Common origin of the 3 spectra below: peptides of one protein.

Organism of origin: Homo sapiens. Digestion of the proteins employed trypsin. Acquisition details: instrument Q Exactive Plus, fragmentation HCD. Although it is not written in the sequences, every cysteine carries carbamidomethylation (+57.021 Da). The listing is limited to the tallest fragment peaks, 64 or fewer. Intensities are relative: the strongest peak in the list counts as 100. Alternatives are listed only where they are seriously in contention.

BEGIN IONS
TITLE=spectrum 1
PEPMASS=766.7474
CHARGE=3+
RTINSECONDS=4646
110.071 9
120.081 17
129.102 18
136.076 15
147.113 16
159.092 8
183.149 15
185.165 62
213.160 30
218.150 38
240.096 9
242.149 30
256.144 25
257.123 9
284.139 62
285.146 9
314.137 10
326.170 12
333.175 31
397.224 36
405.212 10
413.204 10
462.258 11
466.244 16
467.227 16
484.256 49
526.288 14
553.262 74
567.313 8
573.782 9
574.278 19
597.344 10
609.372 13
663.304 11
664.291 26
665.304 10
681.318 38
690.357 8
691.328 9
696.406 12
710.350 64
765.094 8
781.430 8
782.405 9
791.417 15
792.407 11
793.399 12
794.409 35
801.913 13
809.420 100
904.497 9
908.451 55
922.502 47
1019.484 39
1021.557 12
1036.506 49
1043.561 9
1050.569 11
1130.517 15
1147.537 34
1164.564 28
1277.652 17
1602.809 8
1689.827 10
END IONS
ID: VLPWLSPEVLQQNLQGYDAK
How sure: 0.90
Next best: none
Fragment annotation: 129.102 [y1-H2O], 136.076 [imm Y], 147.113 [y1], 159.092 [imm W], 185.165 [a2], 213.160 [b2], 218.150 [y2], 242.149 [int(LQ)], 256.144 [int(PW-CO)], 257.123 [int(QQ)], 284.139 [int(PW)], 314.137 [int(SPE)], 326.170 [int(PEV)], 333.175 [y3], 397.224 [int(LPW)], 413.204 [int(SPEV)], 484.256 [int(PWLS)], 553.262 [y5], 567.313 [int(PEVLQ)], 573.782 [y10-H2O++], 574.278 [y10-NH3++], 609.372 [b5], 663.304 [y6-H2O], 664.291 [y6-NH3], 681.318 [y6], 696.406 [b6], 710.350 [int(PWLSPE)], 793.399 [y14-NH3++], 794.409 [y7], 801.913 [y14++], 904.497 [b8-H2O], 908.451 [y8], 922.502 [b8], 1019.484 [y9-NH3], 1021.557 [b9], 1036.506 [y9], 1147.537 [y10-NH3], 1164.564 [y10], 1277.652 [y11], 1602.809 [y14], 1689.827 [y15]

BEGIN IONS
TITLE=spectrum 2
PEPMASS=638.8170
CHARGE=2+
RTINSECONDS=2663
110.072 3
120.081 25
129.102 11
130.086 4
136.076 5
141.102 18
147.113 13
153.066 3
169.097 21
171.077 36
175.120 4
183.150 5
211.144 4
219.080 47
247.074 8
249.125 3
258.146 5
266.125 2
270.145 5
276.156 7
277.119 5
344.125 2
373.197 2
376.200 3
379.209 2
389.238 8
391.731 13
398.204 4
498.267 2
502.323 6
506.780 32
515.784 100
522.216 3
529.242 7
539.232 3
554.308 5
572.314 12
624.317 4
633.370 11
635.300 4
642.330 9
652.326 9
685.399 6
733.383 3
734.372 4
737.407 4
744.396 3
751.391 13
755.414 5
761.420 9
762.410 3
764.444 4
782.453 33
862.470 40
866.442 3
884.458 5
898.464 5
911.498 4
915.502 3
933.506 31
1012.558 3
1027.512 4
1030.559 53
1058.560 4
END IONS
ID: DMPATQMLLEK
How sure: 0.99
Next best: none
Fragment annotation: 129.102 [y1-H2O], 130.086 [y1-NH3], 141.102 [int(PA-CO)], 147.113 [y1], 169.097 [int(PA)], 219.080 [a2], 247.074 [b2], 258.146 [y2-H2O], 270.145 [int(PAT)], 276.156 [y2], 344.125 [b3], 389.238 [y3], 398.204 [int(PATQ)], 502.323 [y4], 506.780 [y9-H2O++], 515.784 [y9++], 529.242 [int(PATQM)], 633.370 [y5], 642.330 [int(PATQML)], 744.396 [y6-NH3], 761.420 [y6], 862.470 [y7], 915.502 [y8-H2O], 933.506 [y8], 1030.559 [y9]

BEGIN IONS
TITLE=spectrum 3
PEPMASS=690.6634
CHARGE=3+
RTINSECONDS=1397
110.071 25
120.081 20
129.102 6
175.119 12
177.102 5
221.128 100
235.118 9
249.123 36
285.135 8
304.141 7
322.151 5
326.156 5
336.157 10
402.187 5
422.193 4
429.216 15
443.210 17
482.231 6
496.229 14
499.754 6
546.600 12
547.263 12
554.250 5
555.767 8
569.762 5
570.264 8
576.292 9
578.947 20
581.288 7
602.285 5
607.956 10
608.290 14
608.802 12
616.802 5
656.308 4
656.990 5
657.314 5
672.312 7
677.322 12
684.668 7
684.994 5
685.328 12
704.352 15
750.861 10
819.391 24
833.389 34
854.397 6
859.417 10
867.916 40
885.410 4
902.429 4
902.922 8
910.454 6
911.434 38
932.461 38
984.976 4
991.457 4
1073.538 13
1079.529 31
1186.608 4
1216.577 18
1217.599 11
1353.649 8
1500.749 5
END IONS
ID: TFSPHFHHFVEQCLQR
How sure: 0.99
Next best: none
Fragment annotation: 110.071 [imm H], 120.081 [imm F], 175.119 [y1], 221.128 [a2], 235.118 [int(PH)], 249.123 [b2], 285.135 [int(HF)], 304.141 [int(SPH-H2O)], 322.151 [int(SPH)], 336.157 [b3], 422.193 [int(HFH)], 496.229 [b8++], 569.762 [b9++], 570.264 [b5], 576.292 [y4], 578.947 [y13+++], 607.956 [y14+++], 608.290 [y14+++ M+1], 608.802 [y9++], 656.308 [int(PHFHH)], 677.322 [y10++], 684.668 [precursor-H2O+++], 684.994 [precursor-NH3+++], 685.328 [precursor-NH3+++ M+1], 704.352 [y5], 750.861 [y11++], 819.391 [y12++], 833.389 [y6], 854.397 [b7], 859.417 [y13-NH3++], 867.916 [y13++], 902.429 [y14-H2O++], 902.922 [y14-NH3++], 911.434 [y14++], 932.461 [y7], 984.976 [y15++], 991.457 [b8], 1079.529 [y8], 1216.577 [y9], 1353.649 [y10]

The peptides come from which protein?
STE20-related kinase adapter protein alpha (STRADA, Q7RTN6).

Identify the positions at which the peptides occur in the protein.
VLPWLSPEVLQQNLQGYDAK (240-259), DMPATQMLLEK (281-291), TFSPHFHHFVEQCLQR (347-362).

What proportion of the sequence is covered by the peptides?
They cover 11% of the protein, 47 of its 431 residues.